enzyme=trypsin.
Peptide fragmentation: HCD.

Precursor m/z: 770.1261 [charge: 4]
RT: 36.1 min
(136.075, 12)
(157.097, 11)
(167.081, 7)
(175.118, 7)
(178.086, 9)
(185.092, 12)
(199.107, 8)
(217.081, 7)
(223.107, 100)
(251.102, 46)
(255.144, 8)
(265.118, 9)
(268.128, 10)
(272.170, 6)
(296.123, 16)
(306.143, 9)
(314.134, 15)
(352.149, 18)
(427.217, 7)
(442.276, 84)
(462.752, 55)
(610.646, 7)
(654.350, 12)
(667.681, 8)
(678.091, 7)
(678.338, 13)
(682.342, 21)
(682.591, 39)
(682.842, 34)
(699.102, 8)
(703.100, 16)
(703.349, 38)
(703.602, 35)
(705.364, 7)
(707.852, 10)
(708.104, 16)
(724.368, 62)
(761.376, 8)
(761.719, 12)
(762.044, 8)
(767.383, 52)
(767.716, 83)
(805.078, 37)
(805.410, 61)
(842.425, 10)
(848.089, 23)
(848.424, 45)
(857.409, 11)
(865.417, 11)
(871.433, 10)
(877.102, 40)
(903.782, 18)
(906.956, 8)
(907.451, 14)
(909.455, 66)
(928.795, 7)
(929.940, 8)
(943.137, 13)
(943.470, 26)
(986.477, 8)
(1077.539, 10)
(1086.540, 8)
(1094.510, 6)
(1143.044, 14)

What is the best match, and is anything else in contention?
SYTPSELEGNAVVSYSRPTDRNPDGIPR
Estimated confidence: confident
Other possibilities: none found

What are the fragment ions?
175.118,y1+
272.170,y2+
442.276,y4+
654.350,y6+
462.752,y8++
610.646,y16+++
705.364,y19+++
724.368,y20+++
767.383,y21+++
805.078,y22+++
848.089,y23+++
877.102,y24+++
909.455,y25+++
682.342,y25++++
943.137,y26+++
251.102,b2+
352.149,b3+
255.144,y2-NH3+
857.409,y15-NH3++
906.956,y16-NH3++
1077.539,y20-NH3++
223.107,a2+
157.097,internal-PS-CO
167.081,internal-PS-H2O
185.092,internal-PS
199.107,internal-TP
217.081,internal-SE
265.118,internal-YT
296.123,internal-PSE-H2O
314.134,internal-PSE
427.217,internal-PSEL
136.075,imm. Y
682.591,y25++++ isotope
682.842,y25++++ 2nd isotope
767.716,y21+++ isotope
805.410,y22+++ isotope
848.424,y23+++ isotope
907.451,y16-NH3++ isotope
943.470,y26+++ isotope